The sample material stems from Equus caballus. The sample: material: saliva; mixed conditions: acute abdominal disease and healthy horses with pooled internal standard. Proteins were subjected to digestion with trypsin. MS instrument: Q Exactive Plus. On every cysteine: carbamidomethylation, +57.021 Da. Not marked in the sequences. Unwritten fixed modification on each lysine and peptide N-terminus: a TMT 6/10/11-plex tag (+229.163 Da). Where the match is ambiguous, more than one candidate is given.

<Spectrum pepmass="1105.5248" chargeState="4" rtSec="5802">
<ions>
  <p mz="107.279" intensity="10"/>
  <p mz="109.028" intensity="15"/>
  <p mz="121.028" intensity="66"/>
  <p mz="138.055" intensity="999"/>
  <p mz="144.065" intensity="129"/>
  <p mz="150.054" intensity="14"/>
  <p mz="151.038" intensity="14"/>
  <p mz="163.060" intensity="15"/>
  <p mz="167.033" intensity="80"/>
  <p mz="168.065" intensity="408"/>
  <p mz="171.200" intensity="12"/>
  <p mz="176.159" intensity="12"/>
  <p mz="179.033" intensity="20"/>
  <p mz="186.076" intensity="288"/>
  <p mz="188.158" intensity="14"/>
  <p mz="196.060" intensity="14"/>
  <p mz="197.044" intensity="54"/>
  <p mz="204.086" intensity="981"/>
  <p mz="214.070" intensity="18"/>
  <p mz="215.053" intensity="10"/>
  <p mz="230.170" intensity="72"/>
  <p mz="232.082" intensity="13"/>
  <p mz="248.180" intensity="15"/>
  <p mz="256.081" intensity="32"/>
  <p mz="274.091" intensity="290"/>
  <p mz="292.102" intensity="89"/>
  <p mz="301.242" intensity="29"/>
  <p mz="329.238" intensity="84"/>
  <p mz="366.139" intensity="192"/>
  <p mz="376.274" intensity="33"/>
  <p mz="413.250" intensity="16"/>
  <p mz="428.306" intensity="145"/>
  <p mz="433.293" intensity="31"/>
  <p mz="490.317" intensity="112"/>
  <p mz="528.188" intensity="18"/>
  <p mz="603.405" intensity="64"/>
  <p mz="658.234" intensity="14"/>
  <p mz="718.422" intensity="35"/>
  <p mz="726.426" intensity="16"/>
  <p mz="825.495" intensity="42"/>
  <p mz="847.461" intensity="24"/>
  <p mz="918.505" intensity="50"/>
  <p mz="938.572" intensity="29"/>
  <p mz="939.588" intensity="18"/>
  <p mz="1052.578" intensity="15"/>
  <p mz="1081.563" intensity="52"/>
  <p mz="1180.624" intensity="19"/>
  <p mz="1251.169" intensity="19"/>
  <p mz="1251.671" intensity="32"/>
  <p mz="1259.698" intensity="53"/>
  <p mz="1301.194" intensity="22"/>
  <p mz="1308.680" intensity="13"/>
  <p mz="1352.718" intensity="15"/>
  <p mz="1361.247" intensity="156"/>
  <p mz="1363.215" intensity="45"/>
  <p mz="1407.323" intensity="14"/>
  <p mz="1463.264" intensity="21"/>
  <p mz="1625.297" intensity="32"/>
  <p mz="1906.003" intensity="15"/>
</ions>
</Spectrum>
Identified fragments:
  376.27 y1 +K
  433.29 y2 +G
  490.32 y3 +G
  603.41 y4 +L
  718.42 y5 +D
  847.46 y6 +E
  918.51 y7 +A
  1081.56 y8 +Y
  1180.62 y9 +V
  1308.68 y10 +Q
  329.24 b1 +V
  428.31 b2 +V
  726.43 b6
  825.50 b7 +V
  938.57 b8 +L
  301.24 a1
  138.06 HexNAc fragment oxonium
  144.07 HexNAc fragment oxonium
  168.07 HexNAc-2H2O oxonium
  186.08 HexNAc-H2O oxonium
  204.09 HexNAc oxonium
  366.14 HexHexNAc oxonium
  528.19 Hex2HexNAc oxonium
  1259.70 Y0^2+
  1361.25 Y1^2+
  230.17 intact tag
What it could be:
1. VVPGSGVLNGTQVYAEDLGGK, glycosylated (about 1899 Da of glycan, composition uncertain), taking the precursor as the M+2 isotope peak (90%)